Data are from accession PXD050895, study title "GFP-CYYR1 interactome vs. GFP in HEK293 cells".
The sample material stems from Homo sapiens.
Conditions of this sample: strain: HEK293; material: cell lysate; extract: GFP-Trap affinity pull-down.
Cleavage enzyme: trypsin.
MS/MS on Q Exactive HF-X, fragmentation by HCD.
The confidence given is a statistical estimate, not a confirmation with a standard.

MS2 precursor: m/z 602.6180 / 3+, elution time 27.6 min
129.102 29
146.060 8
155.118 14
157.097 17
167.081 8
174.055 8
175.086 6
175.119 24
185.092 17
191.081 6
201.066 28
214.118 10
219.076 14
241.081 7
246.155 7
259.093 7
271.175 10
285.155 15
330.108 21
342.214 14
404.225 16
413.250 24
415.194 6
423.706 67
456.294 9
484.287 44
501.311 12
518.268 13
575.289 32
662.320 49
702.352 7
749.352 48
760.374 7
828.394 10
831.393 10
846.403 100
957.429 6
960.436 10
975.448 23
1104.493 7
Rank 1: KAAAAAW(+31.99)EEPSSGNGTAR [90%]
Precursor mass error: -1.0 ppm
Bonds covered: 14 of 17
Taxon: Homo sapiens
Fragment annotation: 157.10: internal PS-CO, 167.08: internal PS-H2O, 175.12: y1, 185.09: internal PS, 214.12: internal AAA, 241.08: internal EE-H2O, 246.16: y2, 259.09: internal EE, 271.18: b3, 285.16: internal AAAA, 342.21: b4, 404.23: y4, 413.25: b5, 415.19: y9-NH3²⁺, 423.71: y9²⁺, 456.29: a6, 484.29: b6, 518.27: y5, 575.29: y6, 662.32: y7, 702.35: b7, 749.35: y8, 828.39: y9-H2O, 831.39: b8, 846.40: y9, 957.43: y10-H2O, 960.44: b9, 975.45: y10, 1104.49: y11